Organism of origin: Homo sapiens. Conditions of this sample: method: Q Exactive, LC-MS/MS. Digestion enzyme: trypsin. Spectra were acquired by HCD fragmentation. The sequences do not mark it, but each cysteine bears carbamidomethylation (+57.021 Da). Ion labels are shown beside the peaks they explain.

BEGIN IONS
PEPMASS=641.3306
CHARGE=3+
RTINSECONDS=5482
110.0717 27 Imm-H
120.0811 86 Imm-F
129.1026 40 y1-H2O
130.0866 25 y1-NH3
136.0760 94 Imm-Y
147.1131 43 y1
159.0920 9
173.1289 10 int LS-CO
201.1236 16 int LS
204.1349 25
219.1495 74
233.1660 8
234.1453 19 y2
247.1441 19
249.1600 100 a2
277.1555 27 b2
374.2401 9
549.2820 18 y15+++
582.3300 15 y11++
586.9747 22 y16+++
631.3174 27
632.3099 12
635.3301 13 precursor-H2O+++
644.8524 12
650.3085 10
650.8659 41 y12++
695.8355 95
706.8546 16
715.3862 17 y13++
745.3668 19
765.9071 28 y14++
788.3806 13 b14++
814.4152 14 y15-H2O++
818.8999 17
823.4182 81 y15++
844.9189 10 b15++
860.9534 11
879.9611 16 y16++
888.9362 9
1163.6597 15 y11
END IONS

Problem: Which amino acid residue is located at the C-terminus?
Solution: It is lysine (K).

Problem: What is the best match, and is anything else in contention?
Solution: YIDTEHGGSQARFLLSK (99%)